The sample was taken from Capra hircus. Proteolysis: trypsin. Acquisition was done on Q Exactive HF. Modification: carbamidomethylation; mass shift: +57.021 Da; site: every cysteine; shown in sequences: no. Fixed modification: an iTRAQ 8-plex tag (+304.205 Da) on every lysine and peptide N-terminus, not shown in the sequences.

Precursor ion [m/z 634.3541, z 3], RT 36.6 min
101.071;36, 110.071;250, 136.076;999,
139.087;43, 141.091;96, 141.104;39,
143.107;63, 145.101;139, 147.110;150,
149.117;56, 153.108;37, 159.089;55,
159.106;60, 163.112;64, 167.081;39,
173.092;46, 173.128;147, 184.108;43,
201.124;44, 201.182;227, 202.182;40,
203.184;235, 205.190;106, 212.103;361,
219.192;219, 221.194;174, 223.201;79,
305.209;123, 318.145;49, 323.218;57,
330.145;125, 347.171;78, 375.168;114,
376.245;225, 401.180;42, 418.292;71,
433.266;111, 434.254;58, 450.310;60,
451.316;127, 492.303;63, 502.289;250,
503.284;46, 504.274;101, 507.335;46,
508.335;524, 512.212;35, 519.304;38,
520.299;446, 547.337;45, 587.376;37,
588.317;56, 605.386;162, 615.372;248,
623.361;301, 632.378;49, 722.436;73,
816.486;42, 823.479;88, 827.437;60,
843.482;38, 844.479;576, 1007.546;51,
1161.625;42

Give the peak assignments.
451.316 is y1 +K, 508.335 is y2 +G, 623.361 is y3 +N(deam), 722.436 is y4 +V, 823.479 is y5 +T, 376.245 is b1 +A, 433.266 is b2 +G, 520.299 is b3 +S, 844.479 is b6 +LPN, 1007.546 is b7 +Y, 502.289 is b3-H2O, 615.372 is b4-H2O, 1161.625 is b9-H2O, 492.303 is a3, 816.486 is a6, 173.092 is int(AT), 173.128 is int(SL-CO), 184.108 is int(PN-CO), 201.124 is int(SL), 212.103 is int(PN), 136.076 is imm(Y), 305.209 is cleaved tag

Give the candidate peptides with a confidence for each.
AGSLPNYATVN(deam)GK
Certainty: 0.99